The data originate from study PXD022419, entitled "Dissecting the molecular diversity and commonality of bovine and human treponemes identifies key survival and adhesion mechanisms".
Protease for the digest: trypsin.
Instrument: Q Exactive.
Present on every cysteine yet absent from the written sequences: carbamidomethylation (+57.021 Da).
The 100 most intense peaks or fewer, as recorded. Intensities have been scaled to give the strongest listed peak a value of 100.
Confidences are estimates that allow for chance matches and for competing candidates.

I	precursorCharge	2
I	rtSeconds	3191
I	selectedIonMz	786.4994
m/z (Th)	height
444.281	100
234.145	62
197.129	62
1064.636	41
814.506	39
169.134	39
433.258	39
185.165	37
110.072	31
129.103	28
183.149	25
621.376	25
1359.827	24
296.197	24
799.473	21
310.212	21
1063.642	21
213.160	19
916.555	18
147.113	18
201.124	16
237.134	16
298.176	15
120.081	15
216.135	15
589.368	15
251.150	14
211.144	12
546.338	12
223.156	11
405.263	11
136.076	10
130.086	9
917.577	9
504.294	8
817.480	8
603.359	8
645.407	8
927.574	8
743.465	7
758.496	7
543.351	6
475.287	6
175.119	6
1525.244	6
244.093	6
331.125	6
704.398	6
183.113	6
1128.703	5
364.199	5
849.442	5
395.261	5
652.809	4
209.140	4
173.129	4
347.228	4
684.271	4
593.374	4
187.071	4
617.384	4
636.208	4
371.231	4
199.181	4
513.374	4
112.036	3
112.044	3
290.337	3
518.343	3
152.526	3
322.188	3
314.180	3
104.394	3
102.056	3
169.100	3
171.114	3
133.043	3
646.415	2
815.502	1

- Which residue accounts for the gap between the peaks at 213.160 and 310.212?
  The gap is 97.052, which matches proline (P), residue mass 97.053.

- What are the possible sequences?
  VLPVVHIATVVPISK
Estimated confidence: near certain, 99%

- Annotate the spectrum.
  y4 at 444.281 | y2 at 234.145 | PV internal at 197.129 | y10 at 1064.636 | y8 at 814.506 | PV-CO internal at 169.134 | PVVH internal at 433.258 | a2 at 185.165 | immonium H at 110.072 | y1-H2O at 129.103 | LP-CO internal at 183.149 | y13 at 1359.827 | PVV internal at 296.197 | b3 at 310.212 | b2 at 213.160 | y1 at 147.113 | TV internal at 201.124 | VH internal at 237.134 | PIS internal at 298.176 | y2-H2O at 216.135 | HI internal at 251.150 | LP internal at 211.144 | PVVHI internal at 546.338 | HI-CO internal at 223.156 | y1-NH3 at 130.086 | b6 at 645.407 | y9 at 927.574 | y7 at 743.465 | b7 at 758.496 | y5 at 543.351 | TV-H2O internal at 183.113 | b11 at 1128.703 | VH-CO internal at 209.140 | TV-CO internal at 173.129 | y3 at 347.228 | ATVV internal at 371.231 | HIA internal at 322.188 | b6 M+1 at 646.415 | y8 M+1 at 815.502

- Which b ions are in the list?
  b2, b3, b6, b7 and b11.